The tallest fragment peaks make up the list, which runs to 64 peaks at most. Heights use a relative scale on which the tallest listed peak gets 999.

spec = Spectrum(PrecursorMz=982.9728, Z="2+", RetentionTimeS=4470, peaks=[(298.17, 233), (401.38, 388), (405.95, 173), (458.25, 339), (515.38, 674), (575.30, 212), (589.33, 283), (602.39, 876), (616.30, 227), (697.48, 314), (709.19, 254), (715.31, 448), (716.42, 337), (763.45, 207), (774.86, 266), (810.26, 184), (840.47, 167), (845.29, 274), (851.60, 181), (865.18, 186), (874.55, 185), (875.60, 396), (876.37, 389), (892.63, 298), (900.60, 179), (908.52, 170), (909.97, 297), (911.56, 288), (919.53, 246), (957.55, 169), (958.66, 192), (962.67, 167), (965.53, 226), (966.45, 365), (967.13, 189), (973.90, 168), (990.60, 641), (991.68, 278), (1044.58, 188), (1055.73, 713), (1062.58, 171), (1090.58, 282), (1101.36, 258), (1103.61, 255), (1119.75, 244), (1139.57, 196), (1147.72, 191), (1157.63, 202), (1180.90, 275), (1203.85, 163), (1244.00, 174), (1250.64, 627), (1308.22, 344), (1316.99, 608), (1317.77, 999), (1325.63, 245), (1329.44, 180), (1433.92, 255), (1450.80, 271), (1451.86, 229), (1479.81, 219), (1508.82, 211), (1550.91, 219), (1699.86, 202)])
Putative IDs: {"SSAGLAEVFLDC[Carbamidomethyl]LSGGPER": 0.99}
Monoisotopic mass: 1963.9309 Da
Mass error: +0.1 ppm
Cleavages seen: 9 of 18
Order not fixed by the main ion series: S1-E7, C12-L13, P17-R19
Labelled peaks: {"401.38": "y3", "458.25": "y4", "515.38": "y5", "602.39": "y6", "616.30": "b7", "697.48": "b8-H2O", "715.31": "y7 or b8", "875.60": "y8", "957.55": "b10-H2O", "973.90": "prec-H2O++", "990.60": "y9", "991.68": "y9 M+1", "1062.58": "a11", "1090.58": "b11", "1103.61": "y10", "1250.64": "y11", "1450.80": "b14", "1451.86": "b14 M+1", "1479.81": "a15"}

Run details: This one is from Cutibacterium granulosum DSM 20700. The enzyme used for digestion was trypsin. The mass spectrometer used was Orbitrap Fusion Lumos, with CID as the fragmentation method. Fragments were measured at unit resolution, so match them within 0.5 m/z.